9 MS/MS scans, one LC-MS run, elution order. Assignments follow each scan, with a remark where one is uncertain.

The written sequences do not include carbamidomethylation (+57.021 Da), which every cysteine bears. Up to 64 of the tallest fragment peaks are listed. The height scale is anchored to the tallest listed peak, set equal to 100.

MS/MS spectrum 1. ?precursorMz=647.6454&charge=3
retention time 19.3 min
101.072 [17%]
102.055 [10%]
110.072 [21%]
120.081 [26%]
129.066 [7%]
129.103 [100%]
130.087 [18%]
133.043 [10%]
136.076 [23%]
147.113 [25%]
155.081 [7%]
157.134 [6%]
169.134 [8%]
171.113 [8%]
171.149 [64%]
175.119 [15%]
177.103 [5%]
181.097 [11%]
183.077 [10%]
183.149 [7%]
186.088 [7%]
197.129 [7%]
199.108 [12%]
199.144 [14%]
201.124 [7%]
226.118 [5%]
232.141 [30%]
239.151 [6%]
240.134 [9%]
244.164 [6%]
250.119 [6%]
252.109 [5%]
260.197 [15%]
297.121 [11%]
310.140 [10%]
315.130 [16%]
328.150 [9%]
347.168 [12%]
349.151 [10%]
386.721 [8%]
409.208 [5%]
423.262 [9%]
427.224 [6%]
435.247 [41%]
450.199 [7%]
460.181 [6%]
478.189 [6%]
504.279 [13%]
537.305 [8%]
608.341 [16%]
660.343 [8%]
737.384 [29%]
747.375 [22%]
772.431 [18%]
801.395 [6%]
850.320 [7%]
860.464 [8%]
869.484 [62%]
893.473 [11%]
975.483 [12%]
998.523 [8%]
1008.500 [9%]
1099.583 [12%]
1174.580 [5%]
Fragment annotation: 147.113 y1 +K; 260.197 y2 +I; 423.262 y3 +Y; 537.305 y4 +N; 608.341 y5 +A; 737.384 y6 +E; 893.473 y8 +GV; 1008.500 y9 +D; 199.144 b2 +VV; 129.103 y1-H2O; 130.087 y1-NH3; 171.149 a2; 297.121 int EAN-H2O; 315.130 int EAN; 349.151 int ANY; 101.072 imm. Q; 102.055 imm. E; 133.043 imm. C(cam); 136.076 imm. Y
Candidates, best first:
1. VVKQCCGTDGVEANYIK (99%)
Modifications: only the fixed ones | Precursor mass error: +0.6 ppm

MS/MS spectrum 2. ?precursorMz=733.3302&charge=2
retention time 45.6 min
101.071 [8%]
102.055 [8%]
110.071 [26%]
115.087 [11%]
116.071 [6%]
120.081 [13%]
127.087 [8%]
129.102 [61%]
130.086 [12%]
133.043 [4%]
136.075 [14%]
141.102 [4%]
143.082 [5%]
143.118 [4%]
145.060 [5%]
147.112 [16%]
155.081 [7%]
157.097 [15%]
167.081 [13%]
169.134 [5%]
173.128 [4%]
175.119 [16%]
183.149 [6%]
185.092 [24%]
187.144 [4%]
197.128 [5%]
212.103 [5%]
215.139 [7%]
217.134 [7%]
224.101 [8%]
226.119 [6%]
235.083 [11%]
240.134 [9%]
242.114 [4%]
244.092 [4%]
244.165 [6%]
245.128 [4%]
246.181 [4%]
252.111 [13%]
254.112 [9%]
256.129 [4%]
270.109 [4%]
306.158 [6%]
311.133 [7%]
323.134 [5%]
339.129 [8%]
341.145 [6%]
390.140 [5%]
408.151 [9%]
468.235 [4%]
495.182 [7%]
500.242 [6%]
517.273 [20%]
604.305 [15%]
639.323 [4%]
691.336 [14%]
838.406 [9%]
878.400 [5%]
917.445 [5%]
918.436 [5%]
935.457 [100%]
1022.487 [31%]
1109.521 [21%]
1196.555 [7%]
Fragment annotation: 175.119 y1 +R; 517.273 y5; 604.305 y6 +S; 691.336 y7 +S; 838.406 y8 +F; 935.457 y9 +P; 468.235 y9²⁺; 1022.487 y10 +S; 1109.521 y11 +S; 1196.555 y12 +S; 270.109 b3 +N(+0.98)GP; 245.128 y2-NH3; 500.242 y5-NH3; 917.445 y9-H2O; 918.436 y9-NH3; 339.129 b4-H2O; 145.060 a2; 242.114 a3; 127.087 int GP-CO; 155.081 int GP; 157.097 int PS-CO; 167.081 int PS-H2O; 185.092 int PS; 256.129 int SPA; 120.081 imm. F
Candidates, best first:
1. N(+0.98)GPSSSPFSSPASSR (99%)
Modifications: deamidation on N1 | Precursor mass error: -1.5 ppm

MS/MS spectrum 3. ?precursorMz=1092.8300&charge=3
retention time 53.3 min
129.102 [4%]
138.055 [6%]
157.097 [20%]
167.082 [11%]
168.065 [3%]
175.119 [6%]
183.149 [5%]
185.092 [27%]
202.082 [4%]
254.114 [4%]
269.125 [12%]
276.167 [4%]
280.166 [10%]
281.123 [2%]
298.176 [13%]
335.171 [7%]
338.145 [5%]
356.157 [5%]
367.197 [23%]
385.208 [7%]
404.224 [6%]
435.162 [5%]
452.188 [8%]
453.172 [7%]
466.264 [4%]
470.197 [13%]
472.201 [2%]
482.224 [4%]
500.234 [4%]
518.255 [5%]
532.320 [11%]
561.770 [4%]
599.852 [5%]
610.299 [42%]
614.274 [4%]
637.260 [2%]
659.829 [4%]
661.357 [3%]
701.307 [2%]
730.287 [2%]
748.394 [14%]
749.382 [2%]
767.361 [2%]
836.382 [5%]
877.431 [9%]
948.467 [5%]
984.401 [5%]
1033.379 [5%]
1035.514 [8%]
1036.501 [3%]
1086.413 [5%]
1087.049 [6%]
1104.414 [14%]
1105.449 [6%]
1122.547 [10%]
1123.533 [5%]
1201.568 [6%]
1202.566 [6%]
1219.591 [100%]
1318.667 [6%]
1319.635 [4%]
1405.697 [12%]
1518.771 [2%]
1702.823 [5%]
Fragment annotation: 175.119 y1 +R; 276.167 y2 +T; 404.224 y3 +Q; 532.320 y4 +K; 661.357 y5 +E; 748.394 y6 +S; 877.431 y7 +E; 948.467 y8 +A; 1035.514 y9 +S; 518.255 y9²⁺; 1122.547 y10 +S; 561.770 y10²⁺; 1219.591 y11 +P; 610.299 y11²⁺; 1318.667 y12 +V; 659.829 y12²⁺; 1405.697 y13 +S; 1518.771 y14 +L; 185.092 b2 +SP; 298.176 b3 +I; 385.208 b4 +S; 500.234 b5 +D; 614.274 b6 +N; 701.307 b7 +S; 1033.379 b10 +GCD; 1104.414 b11 +A; 1201.568 y11-H2O; 1202.566 y11-NH3; 167.082 b2-H2O; 280.166 b3-H2O; 367.197 b4-H2O; 482.224 b5-H2O; 1086.413 b11-H2O; 157.097 a2; 202.082 int NS; 269.125 int PGN; 356.157 int PGNS; 470.197 int PGNSN; 472.201 int PSSAE
Candidates, best first:
1. SPISDNSGCDAPGNSNPSLSVPSSAESEKQTR with an M+1 precursor (90%)
Modifications: only the fixed ones

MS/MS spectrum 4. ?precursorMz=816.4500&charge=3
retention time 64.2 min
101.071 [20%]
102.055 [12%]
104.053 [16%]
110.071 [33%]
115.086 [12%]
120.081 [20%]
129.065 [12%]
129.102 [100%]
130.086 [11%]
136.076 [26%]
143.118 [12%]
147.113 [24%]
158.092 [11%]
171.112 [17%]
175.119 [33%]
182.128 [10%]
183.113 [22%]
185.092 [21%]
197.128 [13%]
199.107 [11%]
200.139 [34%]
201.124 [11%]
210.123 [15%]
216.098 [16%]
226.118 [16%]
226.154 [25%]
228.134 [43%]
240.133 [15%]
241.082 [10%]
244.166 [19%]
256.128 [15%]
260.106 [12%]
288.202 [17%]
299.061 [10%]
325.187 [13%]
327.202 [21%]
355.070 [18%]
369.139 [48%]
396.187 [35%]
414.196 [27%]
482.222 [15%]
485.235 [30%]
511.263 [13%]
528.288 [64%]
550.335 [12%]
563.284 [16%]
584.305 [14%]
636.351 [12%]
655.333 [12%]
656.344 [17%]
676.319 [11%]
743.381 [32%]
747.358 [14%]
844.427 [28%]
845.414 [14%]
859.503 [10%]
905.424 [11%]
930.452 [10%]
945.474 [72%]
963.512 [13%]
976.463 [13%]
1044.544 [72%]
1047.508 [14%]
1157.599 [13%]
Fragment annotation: 175.119 y1 +R; 528.288 y4 +PQQ; 656.344 y5 +Q; 743.381 y6 +S; 844.427 y7 +T; 945.474 y8 +T; 1044.544 y9 +V; 228.134 b2 +QV; 327.202 b3 +V; 158.092 y1-NH3; 511.263 y4-NH3; 210.123 b2-H2O; 859.503 b8-H2O; 101.071 a1; 200.139 a2; 414.196 int PTSQ
Candidates, best first:
1. QVVPKPIN(+0.98)PTSQIVTTSQPQQR (40%)
2. QVVPKPINPTSQIVTTSQPQQR with an M+1 precursor (35%)
3. QVVPKPINPTSQ(+0.98)IVTTSQPQQR (15%)

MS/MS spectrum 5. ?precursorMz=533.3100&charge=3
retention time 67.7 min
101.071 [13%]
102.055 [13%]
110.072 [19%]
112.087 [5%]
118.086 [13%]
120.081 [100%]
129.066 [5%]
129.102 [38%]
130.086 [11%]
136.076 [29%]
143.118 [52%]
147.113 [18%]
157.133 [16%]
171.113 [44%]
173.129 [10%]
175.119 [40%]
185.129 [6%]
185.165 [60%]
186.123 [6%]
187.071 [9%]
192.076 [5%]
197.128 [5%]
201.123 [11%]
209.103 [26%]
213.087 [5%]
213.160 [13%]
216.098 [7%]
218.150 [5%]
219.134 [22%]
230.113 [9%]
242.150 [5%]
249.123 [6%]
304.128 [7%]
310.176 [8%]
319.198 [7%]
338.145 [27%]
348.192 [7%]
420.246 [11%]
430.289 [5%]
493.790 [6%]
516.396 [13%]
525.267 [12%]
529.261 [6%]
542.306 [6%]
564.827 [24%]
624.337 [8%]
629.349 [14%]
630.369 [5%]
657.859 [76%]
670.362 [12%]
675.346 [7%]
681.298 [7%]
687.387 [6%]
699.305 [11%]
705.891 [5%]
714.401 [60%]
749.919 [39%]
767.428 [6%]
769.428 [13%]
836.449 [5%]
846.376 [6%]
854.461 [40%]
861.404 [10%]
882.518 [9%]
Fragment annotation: 175.119 y1 +R; 430.289 y3 +VR; 687.387 y5 +QE; 564.827 y9²⁺; 629.349 y10²⁺ +E; 657.859 y11²⁺ +G; 714.401 y12²⁺ +L; 749.919 y13²⁺ +A; 171.113 b2 +VA; 542.306 y4-NH3; 670.362 y5-NH3; 769.428 y6-NH3; 882.518 y7-NH3; 705.891 y12-NH3²⁺; 143.118 a2; 242.150 int ALG; 101.071 imm. Q; 102.055 imm. E; 112.087 imm. R-NH3
Candidates, best first:
1. VALGETQLVQEVRR (90%)
Modifications: none | Precursor mass error: +8.4 ppm

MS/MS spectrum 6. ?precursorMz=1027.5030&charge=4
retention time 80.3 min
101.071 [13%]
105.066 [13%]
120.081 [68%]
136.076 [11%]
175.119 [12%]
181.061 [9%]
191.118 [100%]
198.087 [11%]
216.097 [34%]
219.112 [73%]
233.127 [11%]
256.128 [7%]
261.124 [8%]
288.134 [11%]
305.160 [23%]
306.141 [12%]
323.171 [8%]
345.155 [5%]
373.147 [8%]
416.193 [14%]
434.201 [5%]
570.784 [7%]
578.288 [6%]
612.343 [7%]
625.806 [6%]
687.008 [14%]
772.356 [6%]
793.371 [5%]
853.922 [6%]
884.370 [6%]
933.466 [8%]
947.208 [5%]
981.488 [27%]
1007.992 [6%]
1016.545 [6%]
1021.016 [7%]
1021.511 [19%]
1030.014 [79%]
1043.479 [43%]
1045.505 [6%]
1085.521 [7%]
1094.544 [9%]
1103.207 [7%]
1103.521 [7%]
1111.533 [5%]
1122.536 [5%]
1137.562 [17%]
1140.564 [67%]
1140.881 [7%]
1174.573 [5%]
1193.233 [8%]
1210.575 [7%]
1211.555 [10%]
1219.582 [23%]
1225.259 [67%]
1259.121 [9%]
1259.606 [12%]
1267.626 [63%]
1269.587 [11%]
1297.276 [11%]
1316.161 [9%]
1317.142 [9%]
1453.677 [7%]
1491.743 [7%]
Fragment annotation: 175.119 y1 +R; 578.288 y6; 793.371 y8 +SQ; 1043.479 y10 +SY; 1453.677 y14; 853.922 y16²⁺ +PR; 981.488 y19²⁺ +PGT; 1030.014 y20²⁺ +P; 687.008 y20³⁺; 1137.562 y22²⁺ +SQ; 1267.626 y24²⁺ +PY; 1225.259 y35³⁺; 219.112 b2 +AF; 306.141 b3 +S; 434.201 b4 +Q; 1021.016 y20-H2O²⁺; 1021.511 y20-NH3²⁺; 1085.521 y21-NH3²⁺; 1210.575 y23-NH3²⁺; 1259.121 y24-NH3²⁺; 288.134 b3-H2O; 416.193 b4-H2O; 191.118 a2; 198.087 int SQ-H2O; 216.097 int SQ; 233.127 int PY-CO; 256.128 int PGT; 261.124 int PY; 323.171 int QPP; 612.343 int PGTISR; 101.071 imm. Q; 120.081 imm. F; 136.076 imm. Y
Candidates, best first:
1. AFSQPGTISRPTSQDPYSQPPGTPRPVVDSYSQSSGTAR (90%)
Modifications: none | Precursor mass error: +2.4 ppm

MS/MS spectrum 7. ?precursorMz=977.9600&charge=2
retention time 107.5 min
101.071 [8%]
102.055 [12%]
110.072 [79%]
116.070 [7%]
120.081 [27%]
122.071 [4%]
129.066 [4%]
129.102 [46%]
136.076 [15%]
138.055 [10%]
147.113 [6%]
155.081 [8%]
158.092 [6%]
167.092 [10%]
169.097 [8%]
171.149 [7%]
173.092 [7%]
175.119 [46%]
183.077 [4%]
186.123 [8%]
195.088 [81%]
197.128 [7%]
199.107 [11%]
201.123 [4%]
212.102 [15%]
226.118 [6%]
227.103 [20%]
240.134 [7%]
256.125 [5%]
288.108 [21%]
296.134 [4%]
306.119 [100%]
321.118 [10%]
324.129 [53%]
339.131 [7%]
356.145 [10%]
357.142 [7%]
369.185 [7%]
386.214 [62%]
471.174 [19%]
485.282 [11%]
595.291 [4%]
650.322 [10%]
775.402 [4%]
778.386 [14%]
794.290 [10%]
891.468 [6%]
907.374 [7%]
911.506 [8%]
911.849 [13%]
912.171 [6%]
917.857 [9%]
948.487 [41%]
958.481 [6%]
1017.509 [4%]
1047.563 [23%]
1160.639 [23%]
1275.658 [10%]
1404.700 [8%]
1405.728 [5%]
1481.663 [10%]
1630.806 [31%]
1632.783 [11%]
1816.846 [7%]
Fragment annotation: 175.119 y1 +R; 650.322 y5; 778.386 y6 +Q; 891.468 y7 +L; 948.487 y8 +G; 1047.563 y9 +V; 1160.639 y10 +I; 1275.658 y11 +D; 1404.700 y12 +E; 1630.806 y14 +PE; 1816.846 y16 +GE; 195.088 b2 +HG; 324.129 b3 +E; 794.290 b7; 907.374 b8 +I; 158.092 y1-NH3; 306.119 b3-H2O; 1632.783 b15-H2O; 167.092 a2; 296.134 a3; 199.107 int EP-CO; 227.103 int EP; 356.145 int EPE; 471.174 int PEED; 101.071 imm. Q; 102.055 imm. E; 110.072 imm. H; 120.081 imm. F
Candidates, best first:
1. HGEPEEDIVGLQAFQER with an M+1 precursor (90%)
Modifications: none

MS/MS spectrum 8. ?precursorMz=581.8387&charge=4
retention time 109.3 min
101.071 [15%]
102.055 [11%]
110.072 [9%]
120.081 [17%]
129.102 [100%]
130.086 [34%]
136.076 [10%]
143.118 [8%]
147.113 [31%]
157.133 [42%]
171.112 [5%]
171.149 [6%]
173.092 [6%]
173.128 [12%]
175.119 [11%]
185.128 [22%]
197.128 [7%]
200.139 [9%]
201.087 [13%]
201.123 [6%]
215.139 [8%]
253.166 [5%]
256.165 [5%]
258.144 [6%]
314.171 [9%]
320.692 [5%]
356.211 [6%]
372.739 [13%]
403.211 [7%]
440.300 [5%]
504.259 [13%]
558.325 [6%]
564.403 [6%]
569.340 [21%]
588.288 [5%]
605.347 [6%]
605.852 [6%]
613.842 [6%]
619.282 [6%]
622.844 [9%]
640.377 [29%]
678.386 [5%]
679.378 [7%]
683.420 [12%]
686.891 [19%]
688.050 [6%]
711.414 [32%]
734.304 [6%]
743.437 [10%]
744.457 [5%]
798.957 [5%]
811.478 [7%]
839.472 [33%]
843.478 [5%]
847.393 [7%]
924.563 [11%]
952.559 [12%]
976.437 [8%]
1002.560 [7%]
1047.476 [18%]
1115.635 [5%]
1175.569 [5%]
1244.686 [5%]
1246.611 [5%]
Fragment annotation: 147.113 y1 +K; 372.739 y6²⁺; 1002.560 y8 +EE; 1115.635 y9 +L; 558.325 y9²⁺; 1244.686 y10 +E; 622.844 y10²⁺; 686.891 y11²⁺ +K; 743.437 y12²⁺ +I; 440.300 b4; 569.340 b5 +E; 640.377 b6 +A; 320.692 b6²⁺; 711.414 b7 +A; 356.211 b7²⁺; 839.472 b8 +Q; 952.559 b9 +I; 605.347 b11²⁺ +KE; 129.102 y1-H2O; 130.086 y1-NH3; 613.842 y10-H2O²⁺; 678.386 y11-NH3²⁺; 798.957 y13-NH3²⁺; 253.166 b2-NH3; 683.420 a7; 811.478 a8; 924.563 a9; 314.171 int LEA; 101.071 imm. Q; 102.055 imm. E; 605.852 b11²⁺ M+1
Candidates, best first:
1. LRGLEAAQIKELEELRQTVK (99%)
Modifications: none | Precursor mass error: +1.4 ppm

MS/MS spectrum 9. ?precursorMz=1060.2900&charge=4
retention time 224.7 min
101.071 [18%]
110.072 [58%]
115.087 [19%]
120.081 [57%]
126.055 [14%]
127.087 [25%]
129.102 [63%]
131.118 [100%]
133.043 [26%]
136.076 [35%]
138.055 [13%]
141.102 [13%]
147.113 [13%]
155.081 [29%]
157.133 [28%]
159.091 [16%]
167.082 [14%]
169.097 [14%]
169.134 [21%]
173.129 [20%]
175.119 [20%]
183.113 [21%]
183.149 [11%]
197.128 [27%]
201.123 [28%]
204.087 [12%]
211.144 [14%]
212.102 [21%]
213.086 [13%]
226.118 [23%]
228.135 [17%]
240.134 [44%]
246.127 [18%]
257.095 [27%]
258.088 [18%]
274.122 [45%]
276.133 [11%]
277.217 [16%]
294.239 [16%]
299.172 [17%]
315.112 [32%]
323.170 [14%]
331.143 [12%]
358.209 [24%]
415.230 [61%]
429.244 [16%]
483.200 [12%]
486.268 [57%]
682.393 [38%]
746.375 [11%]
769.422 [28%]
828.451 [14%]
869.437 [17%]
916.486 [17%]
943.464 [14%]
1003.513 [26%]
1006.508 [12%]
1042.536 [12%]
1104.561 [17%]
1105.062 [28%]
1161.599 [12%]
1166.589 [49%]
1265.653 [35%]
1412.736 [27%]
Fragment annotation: 147.113 y1 +K; 358.209 y3 +PN; 415.230 y4 +G; 486.268 y5 +A; 682.393 y7 +PV; 769.422 y8 +S; 916.486 y9 +F; 1003.513 y10 +S; 1166.589 y11 +Y; 1265.653 y12 +V; 1412.736 y13 +F; 1006.508 y18²⁺; 1104.561 y20²⁺ +PV; 274.122 b2 +LC; 331.143 b3 +G; 129.102 y1-H2O; 1105.062 b20-NH3²⁺; 246.127 a2; 127.087 int GP-CO; 155.081 int GP; 169.134 int PV-CO; 183.149 int LP-CO; 197.128 int PV; 211.144 int LP; 212.102 int PN; 226.118 int AGP; 228.135 int VQ; 276.133 int FQ; 299.172 int VQA; 315.112 int CGP; 101.071 imm. Q; 110.072 imm. H; 120.081 imm. F; 133.043 imm. C(cam); 136.076 imm. Y
Candidates, best first:
1. LCGPCSVQAVVLNDKFQLPVFLDSHFVYSFSPVAGPNK with an M+1 precursor (90%)
Modifications: only the fixed ones

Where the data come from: Organism: Homo sapiens. Sample details: material: peripheral blood mononuclear cells; treatment: inflammatory stimulation; extract: nuclear proteins; method: Q Exactive LC-MS/MS. Protein cleavage by trypsin. The data were collected using HCD fragmentation.